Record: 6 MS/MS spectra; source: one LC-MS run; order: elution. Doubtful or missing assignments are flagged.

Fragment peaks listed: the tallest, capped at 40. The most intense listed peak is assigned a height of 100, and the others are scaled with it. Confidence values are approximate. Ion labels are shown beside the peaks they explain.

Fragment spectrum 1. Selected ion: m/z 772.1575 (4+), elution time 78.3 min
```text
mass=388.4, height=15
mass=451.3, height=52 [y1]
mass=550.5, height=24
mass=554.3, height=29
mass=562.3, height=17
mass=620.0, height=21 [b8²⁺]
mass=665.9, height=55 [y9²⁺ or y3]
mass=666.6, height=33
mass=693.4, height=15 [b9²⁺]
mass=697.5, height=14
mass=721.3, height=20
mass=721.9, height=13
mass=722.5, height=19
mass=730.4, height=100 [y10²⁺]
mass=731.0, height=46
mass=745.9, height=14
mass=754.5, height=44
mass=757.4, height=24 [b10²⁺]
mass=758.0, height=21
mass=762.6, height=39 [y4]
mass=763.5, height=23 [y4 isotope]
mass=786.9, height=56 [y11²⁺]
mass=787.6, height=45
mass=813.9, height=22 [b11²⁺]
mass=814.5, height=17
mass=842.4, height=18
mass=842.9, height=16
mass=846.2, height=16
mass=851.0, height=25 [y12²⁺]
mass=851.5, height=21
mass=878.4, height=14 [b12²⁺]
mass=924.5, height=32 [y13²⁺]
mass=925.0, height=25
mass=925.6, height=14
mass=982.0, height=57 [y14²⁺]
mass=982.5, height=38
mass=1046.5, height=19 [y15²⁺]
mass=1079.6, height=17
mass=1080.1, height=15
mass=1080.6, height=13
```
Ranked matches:
* IDDFK[+304.2071]AEDFQIEGYNPHPTIK[+304.2071] 99%

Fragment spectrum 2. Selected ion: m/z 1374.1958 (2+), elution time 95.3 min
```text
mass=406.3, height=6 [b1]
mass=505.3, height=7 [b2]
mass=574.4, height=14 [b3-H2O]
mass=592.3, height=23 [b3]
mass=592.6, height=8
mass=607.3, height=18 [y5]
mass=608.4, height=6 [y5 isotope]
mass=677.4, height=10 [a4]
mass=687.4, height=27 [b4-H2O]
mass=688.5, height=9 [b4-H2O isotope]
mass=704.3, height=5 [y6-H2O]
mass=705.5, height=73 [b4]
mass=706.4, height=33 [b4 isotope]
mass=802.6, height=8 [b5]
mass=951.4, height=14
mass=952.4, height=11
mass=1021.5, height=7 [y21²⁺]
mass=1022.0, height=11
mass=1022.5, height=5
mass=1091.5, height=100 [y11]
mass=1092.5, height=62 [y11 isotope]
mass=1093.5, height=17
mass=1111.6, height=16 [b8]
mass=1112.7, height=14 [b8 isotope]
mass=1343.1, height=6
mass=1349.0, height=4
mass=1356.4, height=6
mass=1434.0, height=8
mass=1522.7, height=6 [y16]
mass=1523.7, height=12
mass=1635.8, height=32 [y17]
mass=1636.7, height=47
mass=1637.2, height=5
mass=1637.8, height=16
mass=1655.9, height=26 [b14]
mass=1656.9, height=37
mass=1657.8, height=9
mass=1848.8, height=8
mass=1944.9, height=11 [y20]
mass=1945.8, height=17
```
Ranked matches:
* [+304.2071]-TVSLPPPDLGTGTDGPAGSDTSPFR via the M+1 peak 90%

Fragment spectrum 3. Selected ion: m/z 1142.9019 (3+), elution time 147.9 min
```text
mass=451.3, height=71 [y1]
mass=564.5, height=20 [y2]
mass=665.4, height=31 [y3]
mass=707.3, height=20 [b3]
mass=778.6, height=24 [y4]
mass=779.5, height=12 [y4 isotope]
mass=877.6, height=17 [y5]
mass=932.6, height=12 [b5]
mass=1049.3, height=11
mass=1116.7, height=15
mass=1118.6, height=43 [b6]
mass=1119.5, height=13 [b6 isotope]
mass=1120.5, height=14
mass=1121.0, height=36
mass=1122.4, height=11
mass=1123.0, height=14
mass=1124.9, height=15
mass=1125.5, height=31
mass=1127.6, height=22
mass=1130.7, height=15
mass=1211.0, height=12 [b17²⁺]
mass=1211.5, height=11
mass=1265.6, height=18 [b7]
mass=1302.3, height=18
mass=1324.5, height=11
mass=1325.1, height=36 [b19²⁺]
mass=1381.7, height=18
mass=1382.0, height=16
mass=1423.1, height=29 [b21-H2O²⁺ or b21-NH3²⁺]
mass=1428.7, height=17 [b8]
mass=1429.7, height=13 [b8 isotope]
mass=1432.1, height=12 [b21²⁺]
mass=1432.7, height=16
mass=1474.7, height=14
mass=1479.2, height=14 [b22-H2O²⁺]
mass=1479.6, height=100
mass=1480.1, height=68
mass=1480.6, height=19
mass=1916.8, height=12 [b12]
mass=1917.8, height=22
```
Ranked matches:
* [+304.2071]-LC[+57.0215]EPQWFYEETESSDDVEVLTLK[+304.2071] via the M+1 peak 99%

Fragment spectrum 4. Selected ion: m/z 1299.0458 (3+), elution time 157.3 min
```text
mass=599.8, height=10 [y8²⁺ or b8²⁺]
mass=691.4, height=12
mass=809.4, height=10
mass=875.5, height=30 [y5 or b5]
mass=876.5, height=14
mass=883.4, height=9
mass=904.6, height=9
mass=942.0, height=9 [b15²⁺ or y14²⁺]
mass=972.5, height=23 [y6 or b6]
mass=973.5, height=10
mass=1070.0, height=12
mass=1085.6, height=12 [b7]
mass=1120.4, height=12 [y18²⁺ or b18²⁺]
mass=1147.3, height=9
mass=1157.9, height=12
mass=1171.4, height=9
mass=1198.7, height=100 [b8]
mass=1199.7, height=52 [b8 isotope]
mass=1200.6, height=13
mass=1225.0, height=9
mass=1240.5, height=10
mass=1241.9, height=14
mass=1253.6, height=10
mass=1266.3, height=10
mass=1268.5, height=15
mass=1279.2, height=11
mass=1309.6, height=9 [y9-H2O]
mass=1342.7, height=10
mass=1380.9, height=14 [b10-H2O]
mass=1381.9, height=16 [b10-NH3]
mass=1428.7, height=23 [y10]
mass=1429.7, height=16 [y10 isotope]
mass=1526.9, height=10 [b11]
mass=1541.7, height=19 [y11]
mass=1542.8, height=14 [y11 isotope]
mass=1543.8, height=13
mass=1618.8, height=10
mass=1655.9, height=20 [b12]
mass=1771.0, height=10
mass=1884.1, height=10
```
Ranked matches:
* [+304.2071]-EILNTPLLTVQEGAVEDLILTEPEPEHTGK[+304.2071] via the M+1 peak 85%

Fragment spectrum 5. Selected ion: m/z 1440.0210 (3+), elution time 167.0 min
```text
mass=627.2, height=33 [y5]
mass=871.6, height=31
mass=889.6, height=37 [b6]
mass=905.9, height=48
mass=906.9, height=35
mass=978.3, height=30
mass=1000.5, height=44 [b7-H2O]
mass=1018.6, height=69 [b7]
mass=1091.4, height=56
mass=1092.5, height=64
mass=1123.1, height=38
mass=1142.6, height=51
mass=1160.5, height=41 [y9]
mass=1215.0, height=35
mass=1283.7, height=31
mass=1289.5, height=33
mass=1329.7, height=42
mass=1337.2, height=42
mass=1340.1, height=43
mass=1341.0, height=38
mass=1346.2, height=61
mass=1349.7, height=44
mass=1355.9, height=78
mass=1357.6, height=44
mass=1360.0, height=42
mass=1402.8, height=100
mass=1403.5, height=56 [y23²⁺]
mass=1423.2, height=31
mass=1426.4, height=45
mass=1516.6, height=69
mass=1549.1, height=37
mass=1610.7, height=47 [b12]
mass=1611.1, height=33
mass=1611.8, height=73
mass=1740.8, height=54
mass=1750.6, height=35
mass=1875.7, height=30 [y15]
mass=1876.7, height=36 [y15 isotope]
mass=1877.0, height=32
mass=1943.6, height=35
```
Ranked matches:
* [+304.2071]-LGEVSVESENYVQAVEEFQSC[+57.0215]LNLQEQYLEAHDR via the M+1 peak 45%
* [+304.2071]-LGEVSVESEN[+0.9840]YVQAVEEFQSC[+57.0215]LNLQEQYLEAHDR 10%

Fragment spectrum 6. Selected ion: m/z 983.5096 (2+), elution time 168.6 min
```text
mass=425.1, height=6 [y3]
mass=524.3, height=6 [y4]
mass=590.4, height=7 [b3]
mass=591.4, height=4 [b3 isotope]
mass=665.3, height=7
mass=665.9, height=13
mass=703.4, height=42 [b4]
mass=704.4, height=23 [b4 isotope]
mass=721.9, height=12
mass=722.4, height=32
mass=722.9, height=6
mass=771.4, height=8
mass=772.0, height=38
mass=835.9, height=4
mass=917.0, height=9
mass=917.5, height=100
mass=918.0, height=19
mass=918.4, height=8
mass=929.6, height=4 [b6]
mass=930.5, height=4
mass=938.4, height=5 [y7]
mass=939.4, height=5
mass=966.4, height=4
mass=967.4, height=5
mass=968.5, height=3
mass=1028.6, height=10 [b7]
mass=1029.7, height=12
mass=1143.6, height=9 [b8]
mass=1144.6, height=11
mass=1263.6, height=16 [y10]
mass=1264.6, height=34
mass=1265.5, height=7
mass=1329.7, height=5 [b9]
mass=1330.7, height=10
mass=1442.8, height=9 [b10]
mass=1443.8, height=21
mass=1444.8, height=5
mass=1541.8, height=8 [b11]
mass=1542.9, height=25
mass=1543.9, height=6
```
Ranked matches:
* [+304.2071]-GLDIPEVDWIVQYD 99%

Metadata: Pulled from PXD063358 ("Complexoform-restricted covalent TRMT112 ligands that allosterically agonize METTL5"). Species sampled: Homo sapiens. Experimental condition: strain: Ramos; material: cells; extract: streptavidin enrichment of probe-labelled proteins (protein-directed ABPP); method: TMT multiplex, MS3, Orbitrap; multiplexed conditions: DMSO or competitors FWG-1A, FWG-1B, FWG-2A, FWG-2B (50 µM, 3 h) followed by alkyne probes FWG-3A, FWG-3B, FWG-4A, FWG-4B (10 µM, 1 h); fraction: 06. Proteins were digested with trypsin. Ion dissociation was performed by CID. Fragment m/z values are accurate only to about 0.5.